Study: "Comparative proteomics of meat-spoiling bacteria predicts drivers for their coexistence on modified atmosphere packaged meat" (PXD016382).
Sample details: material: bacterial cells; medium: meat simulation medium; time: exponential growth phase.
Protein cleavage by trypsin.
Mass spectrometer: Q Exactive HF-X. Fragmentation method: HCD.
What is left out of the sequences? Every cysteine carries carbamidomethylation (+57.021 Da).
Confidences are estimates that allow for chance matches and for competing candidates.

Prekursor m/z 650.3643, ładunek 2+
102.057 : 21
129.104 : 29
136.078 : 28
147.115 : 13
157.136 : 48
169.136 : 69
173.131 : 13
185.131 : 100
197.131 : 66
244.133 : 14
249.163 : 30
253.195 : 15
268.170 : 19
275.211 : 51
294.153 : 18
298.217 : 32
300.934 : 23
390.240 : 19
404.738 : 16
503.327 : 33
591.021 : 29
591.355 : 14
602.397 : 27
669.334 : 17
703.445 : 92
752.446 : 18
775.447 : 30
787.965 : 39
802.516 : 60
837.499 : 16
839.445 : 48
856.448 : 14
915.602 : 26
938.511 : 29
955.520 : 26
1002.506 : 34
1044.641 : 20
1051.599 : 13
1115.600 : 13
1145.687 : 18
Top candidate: IALYGIDFLM[Oxidation]K (99%)
Modifications: oxidation on M10 | Monoisotopic mass: 1298.6944 Da | Error: +15.1 ppm | Observed mass: 1298.714 Da | Stretches of unproven order: I1-A2, G5-I6, D7-L9
Peak labels:
102.057 : 21 = ?
129.104 : 29 = y1-H2O
136.078 : 28 = imm(Y)
147.115 : 13 = y1
157.136 : 48 = a2
169.136 : 69 = ?
173.131 : 13 = ?
185.131 : 100 = b2
197.131 : 66 = ?
244.133 : 14 = ?
249.163 : 30 = ?
253.195 : 15 = ?
268.170 : 19 = ?
275.211 : 51 = ?
294.153 : 18 = y2
298.217 : 32 = b3
300.934 : 23 = ?
390.240 : 19 = ?
404.738 : 16 = ?
503.327 : 33 = ?
591.021 : 29 = ?
591.355 : 14 = ?
602.397 : 27 = ?
669.334 : 17 = y5
703.445 : 92 = ?
752.446 : 18 = ?
775.447 : 30 = y7-CH4SO
787.965 : 39 = ?
802.516 : 60 = ?
837.499 : 16 = ?
839.445 : 48 = y7
856.448 : 14 = ?
915.602 : 26 = ?
938.511 : 29 = y8-CH4SO
955.520 : 26 = ?
1002.506 : 34 = y8
1044.641 : 20 = ?
1051.599 : 13 = y9-CH4SO
1115.600 : 13 = y9
1145.687 : 18 = ?